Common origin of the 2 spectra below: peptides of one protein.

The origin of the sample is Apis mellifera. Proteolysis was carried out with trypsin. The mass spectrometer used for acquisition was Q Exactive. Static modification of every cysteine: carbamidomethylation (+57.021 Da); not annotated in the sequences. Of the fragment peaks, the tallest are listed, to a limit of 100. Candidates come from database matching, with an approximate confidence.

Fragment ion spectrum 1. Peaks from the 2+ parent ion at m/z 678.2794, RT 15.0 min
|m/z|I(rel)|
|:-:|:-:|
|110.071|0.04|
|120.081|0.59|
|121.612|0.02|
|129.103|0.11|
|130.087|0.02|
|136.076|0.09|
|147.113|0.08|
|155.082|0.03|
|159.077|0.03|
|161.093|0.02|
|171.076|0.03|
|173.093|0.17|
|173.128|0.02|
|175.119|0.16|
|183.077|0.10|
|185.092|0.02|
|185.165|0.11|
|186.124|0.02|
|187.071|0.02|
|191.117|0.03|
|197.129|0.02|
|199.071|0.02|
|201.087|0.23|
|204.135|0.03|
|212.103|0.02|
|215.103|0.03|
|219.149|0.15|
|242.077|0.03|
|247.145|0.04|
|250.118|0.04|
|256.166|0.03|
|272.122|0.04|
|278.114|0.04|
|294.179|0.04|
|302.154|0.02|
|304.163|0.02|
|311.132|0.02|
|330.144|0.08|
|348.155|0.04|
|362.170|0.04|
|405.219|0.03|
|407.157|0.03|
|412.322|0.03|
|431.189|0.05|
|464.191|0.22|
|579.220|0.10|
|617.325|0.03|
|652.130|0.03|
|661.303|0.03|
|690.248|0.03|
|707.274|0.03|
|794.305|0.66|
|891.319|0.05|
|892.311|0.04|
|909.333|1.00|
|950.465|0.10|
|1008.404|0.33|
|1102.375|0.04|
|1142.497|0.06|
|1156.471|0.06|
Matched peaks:
175.119,y1 +R
304.163,y2 +E
464.191,y3 +C
579.220,y4 +D
707.274,y5 +Q
794.305,y6 +S
909.333,y7 +D
1008.404,y8 +V
201.087,b2 +EA
348.155,b3 +F
690.248,y5-NH3
891.319,y7-H2O
892.311,y7-NH3
183.077,b2-H2O
330.144,b3-H2O
173.093,a2
215.103,internal VD
219.149,internal FV-CO
247.145,internal FV
362.170,internal FVD
120.081,imm F
Proposed peptide: EAFVDSQDCER - 0.99

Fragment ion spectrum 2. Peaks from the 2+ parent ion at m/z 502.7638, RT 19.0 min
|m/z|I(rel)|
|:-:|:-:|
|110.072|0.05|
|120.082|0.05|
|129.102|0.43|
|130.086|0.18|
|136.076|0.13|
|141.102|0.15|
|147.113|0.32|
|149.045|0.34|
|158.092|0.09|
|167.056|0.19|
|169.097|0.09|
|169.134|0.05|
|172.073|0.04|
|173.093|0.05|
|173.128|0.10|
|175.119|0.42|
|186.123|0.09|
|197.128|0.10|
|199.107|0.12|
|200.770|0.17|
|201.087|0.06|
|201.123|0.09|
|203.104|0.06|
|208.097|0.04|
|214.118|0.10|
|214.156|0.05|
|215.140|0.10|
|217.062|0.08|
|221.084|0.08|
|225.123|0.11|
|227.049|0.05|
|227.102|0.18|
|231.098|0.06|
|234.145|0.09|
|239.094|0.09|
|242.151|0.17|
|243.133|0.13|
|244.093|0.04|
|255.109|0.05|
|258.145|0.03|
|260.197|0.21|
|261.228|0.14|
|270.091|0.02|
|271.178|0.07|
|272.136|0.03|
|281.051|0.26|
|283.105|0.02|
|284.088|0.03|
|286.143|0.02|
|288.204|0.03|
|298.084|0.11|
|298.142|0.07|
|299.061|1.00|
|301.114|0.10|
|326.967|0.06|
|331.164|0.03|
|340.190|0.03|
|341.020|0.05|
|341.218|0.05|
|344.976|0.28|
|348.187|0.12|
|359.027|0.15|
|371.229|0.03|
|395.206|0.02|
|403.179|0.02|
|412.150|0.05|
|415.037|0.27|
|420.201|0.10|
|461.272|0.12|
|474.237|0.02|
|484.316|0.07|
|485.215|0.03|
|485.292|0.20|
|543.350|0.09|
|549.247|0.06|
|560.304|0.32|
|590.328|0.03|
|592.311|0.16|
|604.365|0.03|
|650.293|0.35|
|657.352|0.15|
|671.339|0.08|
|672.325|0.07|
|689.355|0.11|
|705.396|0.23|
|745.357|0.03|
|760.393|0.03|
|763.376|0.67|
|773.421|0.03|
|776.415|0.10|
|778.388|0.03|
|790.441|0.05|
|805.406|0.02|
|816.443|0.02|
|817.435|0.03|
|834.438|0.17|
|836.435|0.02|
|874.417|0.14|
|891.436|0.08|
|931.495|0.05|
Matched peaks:
175.119,y1 +R
420.201,y3 +MN
549.247,y4 +E
650.293,y5 +T
763.376,y6 +I
891.436,y7 +Q
242.151,b2 +IQ
158.092,y1-NH3
272.136,y2-NH3
403.179,y3-NH3
745.357,y6-H2O
874.417,y7-NH3
225.123,b2-NH3
214.156,a2
Proposed peptide: IQITEMNR - 0.99

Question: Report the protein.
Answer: Papilin isoform X2 (LOC413021, A0A7M7GU10).